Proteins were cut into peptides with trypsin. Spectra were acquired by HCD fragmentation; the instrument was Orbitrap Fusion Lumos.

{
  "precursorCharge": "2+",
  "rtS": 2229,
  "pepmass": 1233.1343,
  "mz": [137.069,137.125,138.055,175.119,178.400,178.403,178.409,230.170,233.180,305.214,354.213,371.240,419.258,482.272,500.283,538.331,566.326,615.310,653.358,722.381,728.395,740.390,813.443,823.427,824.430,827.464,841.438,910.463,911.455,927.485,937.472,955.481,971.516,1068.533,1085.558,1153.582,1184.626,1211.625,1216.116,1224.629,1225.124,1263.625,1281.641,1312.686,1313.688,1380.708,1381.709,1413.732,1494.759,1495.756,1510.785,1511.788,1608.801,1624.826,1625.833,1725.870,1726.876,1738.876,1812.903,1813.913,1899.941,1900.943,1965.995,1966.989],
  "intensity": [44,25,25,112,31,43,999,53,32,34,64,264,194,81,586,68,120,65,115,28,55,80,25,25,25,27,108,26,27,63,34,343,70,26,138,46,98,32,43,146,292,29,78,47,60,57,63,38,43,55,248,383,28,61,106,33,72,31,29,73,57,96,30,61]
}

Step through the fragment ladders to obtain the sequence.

For the precursor at m/z 1233.1343 in charge state 2+, the neutral mass is 2464.254 Da.

In the y series, reading runs from the C-terminus and begins at water plus a proton (19.018):
y1 175.119: +156.101 = R
y3 371.240: +196.121 = possibly P + V
y4 500.283: +129.043 = E
y5 615.310: +115.027 = D
y6 728.395: +113.085 = L/I
y7 827.464: +99.069 = V
y9 971.516: +144.052 = possibly G + S
y10 1085.558: +114.042 = N
y11 1184.626: +99.068 = V
y12 1312.686: +128.060 = Q
y13 1413.732: +101.046 = T
y14 1510.785: +97.053 = P
y15 1624.826: +114.041 = N
y16 1725.870: +101.044 = T
y17 1812.903: +87.033 = S
y18 1899.941: +87.038 = S
The last y ion falls 565.32 short of MH+, which corresponds to possibly F + N, after taking off the terminal +304.21

The b ladder begins at 1.007 (a proton) and is read from the N-terminus:
b1 419.258: +418.251 = N with the terminal +304.21
b2 566.326: +147.068 = F
b3 653.358: +87.032 = S
b4 740.390: +87.032 = S
b5 841.438: +101.048 = T
b6 955.481: +114.043 = N
b8 1153.582: +198.101 = possibly P + T
b9 1281.641: +128.059 = Q
b10 1380.708: +99.067 = V
b11 1494.759: +114.051 = N
b? 1965.995: +471.236 = a gap of unknown composition

Combined: (tmtpro)-NFSSTNPTQVN(144.052 Da)VLDE(196.121 Da)R. These steps give only the mass of each gap. Mass does not tell L from I, so L stands for either.

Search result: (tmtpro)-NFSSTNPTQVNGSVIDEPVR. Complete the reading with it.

GS weighs 144.053, for the gap of 144.052.
PV weighs 196.121, for the gap of 196.121.
The whole peptide comes to 2464.252 Da, against 2464.254 measured.

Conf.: high
Ion assignments: y1 (175.119); y3 (371.240); y4 (500.283); y5 (615.310); y6 (728.395); y7 (827.464); y9 (971.516); y10 (1085.558); y11 (1184.626); y12 (1312.686); y13 (1413.732); y14 (1510.785); y15 (1624.826); y16 (1725.870); y17 (1812.903); y18 (1899.941); b1 (419.258); b2 (566.326); b3 (653.358); b4 (740.390); b5 (841.438); b6 (955.481); b8 (1153.582); b9 (1281.641); b10 (1380.708); b11 (1494.759); b16 (1965.995); y3-NH3 (354.213); y4-H2O (482.272); y10-NH3 (1068.533); b4-H2O (722.381); b5-H2O (823.427); b6-H2O (937.472); b9-H2O (1263.625); a2 (538.331); a5 (813.443); a6 (927.485); p-NH3++ (1224.629); tag ion (305.214); b5-H2O iso1 (824.430); p-NH3++ iso1 (1225.124); y12 iso1 (1313.688); b10 iso1 (1381.709); b11 iso1 (1495.756); y14 iso1 (1511.788); y15 iso1 (1625.833); y18 iso1 (1900.943); b16 iso1 (1966.989)